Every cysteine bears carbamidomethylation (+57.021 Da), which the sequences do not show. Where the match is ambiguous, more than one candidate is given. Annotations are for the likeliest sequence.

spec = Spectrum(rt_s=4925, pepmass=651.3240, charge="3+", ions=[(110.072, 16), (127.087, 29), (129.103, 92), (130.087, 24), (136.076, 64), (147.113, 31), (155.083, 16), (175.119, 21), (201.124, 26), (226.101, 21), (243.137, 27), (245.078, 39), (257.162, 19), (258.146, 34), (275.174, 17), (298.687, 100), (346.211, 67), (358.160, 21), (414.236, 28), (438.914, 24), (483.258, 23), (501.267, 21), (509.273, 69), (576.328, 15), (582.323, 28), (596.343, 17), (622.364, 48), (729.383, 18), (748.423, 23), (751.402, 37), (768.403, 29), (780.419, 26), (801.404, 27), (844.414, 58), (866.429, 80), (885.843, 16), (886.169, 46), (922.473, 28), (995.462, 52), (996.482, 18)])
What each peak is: {"y_1 +K": 147.11, "y_2 +Q": 275.17, "y_3 +A": 346.21, "y_4 +Y": 509.27, "y_5 +L": 622.36, "y_6 +E": 751.40, "y_7 +D": 866.43, "y_8 +E": 995.46, "b_2 +LE": 243.14, "b_3 +K(carb)": 414.24, "b_4 +S": 501.27, "b_6 +ID": 729.38, "b_7 +D": 844.41, "y_1-H2O": 129.10, "y_1-NH3": 130.09, "y_2-H2O": 257.16, "y_2-NH3": 258.15, "b_4-H2O": 483.26, "b_5-H2O": 596.34, "int(SI)": 201.12, "int(ED)": 245.08, "int(DLE)": 358.16, "Y immonium": 136.08}
Sequence: LEK(carb)SIDDLEDELYAQK - likely; alternatively (carb)-LEKSIDDLEDELYAQK - long shot
These differ only in where the modification sits.
Precursor neutral mass: 1950.950 Da

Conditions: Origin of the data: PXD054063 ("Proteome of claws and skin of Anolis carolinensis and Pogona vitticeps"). The study covers Anolis carolinensis and Pogona vitticeps. Experimental condition: material: back skin. Proteins were cut into peptides with trypsin. Fragmentation was carried out by HCD, with Orbitrap Exploris 480 as the instrument.